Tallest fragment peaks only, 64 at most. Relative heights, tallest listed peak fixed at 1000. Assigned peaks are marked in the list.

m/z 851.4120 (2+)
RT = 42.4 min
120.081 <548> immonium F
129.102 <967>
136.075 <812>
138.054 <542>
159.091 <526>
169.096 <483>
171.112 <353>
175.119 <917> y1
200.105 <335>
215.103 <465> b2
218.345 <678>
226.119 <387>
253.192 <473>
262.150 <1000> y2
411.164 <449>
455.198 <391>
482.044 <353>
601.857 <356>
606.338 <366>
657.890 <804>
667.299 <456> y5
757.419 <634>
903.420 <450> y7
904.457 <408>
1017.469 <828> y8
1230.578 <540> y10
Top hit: VDSGINVNHVEFESR 99%
Modified residues: none; Theoretical neutral mass: 1700.8118 Da; Mass error: -1.4 ppm; Bond coverage: 7 of 14; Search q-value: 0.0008; Observed mass: 1700.809 Da; Cleavage: one end was not made by the enzyme; Order taken from the database: V1-D2, S3-I5, N6-V7, H9-V10, E11-E13

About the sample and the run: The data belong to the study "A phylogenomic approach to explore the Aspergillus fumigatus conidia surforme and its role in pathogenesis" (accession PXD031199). Sample conditions: material: conidial surface peptides (trypsin shaving); medium: potato dextrose agar. The digestion used trypsin. Instrument | Q Exactive HF.